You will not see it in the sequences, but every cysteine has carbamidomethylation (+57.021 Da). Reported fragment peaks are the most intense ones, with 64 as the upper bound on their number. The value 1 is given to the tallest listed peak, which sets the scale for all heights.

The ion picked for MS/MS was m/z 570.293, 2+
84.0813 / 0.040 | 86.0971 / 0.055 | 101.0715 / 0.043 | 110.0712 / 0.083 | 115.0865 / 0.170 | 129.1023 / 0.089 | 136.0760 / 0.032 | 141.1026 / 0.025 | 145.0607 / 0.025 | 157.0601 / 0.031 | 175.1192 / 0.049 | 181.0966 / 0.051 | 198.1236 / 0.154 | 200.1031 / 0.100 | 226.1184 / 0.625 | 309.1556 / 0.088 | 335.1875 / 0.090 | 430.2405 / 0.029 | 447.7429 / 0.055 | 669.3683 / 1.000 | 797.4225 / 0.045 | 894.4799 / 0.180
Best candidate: SGTPQPAASPAR
P(correct): 0.99
Bond coverage: 6 of 11 | Protein: Vitamin K epoxide reductase family/thioredoxin domain protein (MXAN_6339, Q1CYQ9) | Protein positions: 245-256 | Taxon: Myxococcus xanthus | Neutral mass: 1138.571 Da | Residues the ladder does not order: S1-G2, P6-A8, S9-A11
Assignments:
669.3683  y(7)
226.1184  int. PQ
894.4799  y(9)
198.1236  int. PQ-CO
335.1875  y(7)^2+
447.7429  y(9)^2+
175.1192  y(1)
797.4225  y(8)
101.0715  immonium Q
430.2405  y(4)
145.0607  b(2)

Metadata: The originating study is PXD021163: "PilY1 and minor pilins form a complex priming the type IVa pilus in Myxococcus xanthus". Sample species: Myxococcus xanthus DK 1622. The sample: strain: DK1622 derivative. The enzyme used for digestion was trypsin. Tandem mass spectra were obtained on Q Exactive.